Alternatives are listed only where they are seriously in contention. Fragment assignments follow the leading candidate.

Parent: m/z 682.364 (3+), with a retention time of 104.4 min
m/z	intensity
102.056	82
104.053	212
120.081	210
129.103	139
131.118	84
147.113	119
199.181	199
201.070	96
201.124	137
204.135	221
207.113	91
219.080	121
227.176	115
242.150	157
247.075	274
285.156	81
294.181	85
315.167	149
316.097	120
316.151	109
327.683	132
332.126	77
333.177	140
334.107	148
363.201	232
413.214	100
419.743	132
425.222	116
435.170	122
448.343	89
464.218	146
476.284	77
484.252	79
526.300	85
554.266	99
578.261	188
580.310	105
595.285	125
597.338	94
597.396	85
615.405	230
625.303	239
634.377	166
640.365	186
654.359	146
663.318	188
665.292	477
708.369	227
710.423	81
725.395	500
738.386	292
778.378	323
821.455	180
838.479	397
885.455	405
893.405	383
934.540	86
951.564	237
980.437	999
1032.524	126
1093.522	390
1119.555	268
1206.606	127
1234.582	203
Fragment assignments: 147.113 is y1 +K; 204.135 is y2 +G; 333.177 is y3 +E; 464.218 is y4 +M; 578.261 is y5 +N; 665.292 is y6 +S; 778.378 is y7 +L; 893.405 is y8 +D; 980.437 is y9 +S; 1093.522 is y10 +I; 1206.606 is y11 +L; 242.150 is b2 +LQ; 413.214 is b4 +NG; 526.300 is b5 +L; 654.359 is b6 +Q; 725.395 is b7 +A; 838.479 is b8 +L; 951.564 is b9 +L; 129.103 is y1-18; 315.167 is y3-18; 316.151 is y3-17; 708.369 is b7-17; 821.455 is b8-17; 934.540 is b9-17; 199.181 is int(LL-28); 201.124 is int(IS); 227.176 is int(LL); 285.156 is int(NGL); 102.056 is imm. E; 104.053 is imm. M
Rank 1: LQNGLQALLISDLSNMEGK with an M+1 precursor (very likely, 90%)
Mods: none
Theoretical neutral mass: 2043.0670 Da
Matched intensity: 57%
Further peaks fit a co-eluting peptide: MDSFFLAEMFK/2 at m/z 683.32, with 247.075 is b2; 294.181 is y2; 334.107 is b3; 425.222 is y3; 554.266 is y4; 625.303 is y5; 738.386 is y6; 885.455 is y7; 1032.524 is y8; 1119.555 is y9; 1234.582 is y10

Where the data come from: The biological source of the sample is Homo sapiens. Digestion protease: trypsin. Fragmented by HCD.